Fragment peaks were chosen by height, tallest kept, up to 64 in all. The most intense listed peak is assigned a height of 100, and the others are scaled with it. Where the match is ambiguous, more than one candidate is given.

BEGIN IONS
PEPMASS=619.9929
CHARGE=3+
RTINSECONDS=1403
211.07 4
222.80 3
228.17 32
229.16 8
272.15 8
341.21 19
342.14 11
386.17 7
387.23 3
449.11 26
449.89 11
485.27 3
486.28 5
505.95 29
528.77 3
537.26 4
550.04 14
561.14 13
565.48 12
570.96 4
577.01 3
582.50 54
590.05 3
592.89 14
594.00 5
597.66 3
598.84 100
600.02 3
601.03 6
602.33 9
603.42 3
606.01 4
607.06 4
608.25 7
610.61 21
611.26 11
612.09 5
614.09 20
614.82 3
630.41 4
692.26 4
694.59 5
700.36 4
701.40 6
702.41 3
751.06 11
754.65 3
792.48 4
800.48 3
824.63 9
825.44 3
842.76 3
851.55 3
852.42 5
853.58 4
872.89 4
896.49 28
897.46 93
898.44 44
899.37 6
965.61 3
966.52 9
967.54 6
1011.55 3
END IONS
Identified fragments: 565.48 y9++ | 751.06 y12++ +NKE | 824.63 y13++ +M(ox) | 582.50 y14+++ +P | 211.07 b2 +LP | 897.46 b7-H2O | 550.04 y13+++ or b9++ | 614.09 parent-H2O+++ | 898.44 b7-H2O isotope
Top hit: LPM(ox)NKEWPSSLDLRR
Confidence in the match: 99%
Mods: oxidation on M3
Formula: C81H132N24O24S
Error: +0.1 ppm
Explained intensity: 34%
Bond coverage: 4 of 14
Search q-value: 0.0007
Residues the ladder does not order: N4-E6, W7-R15

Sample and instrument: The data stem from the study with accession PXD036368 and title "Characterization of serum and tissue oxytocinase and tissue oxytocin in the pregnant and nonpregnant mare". The sample was taken from Equus caballus. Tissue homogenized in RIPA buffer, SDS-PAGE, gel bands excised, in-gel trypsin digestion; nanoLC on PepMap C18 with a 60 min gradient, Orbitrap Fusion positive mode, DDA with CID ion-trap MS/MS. Peptides were produced with trypsin as the protease. MS instrument: Orbitrap Fusion. Fragment masses are of low resolution, good to about 0.5 m/z.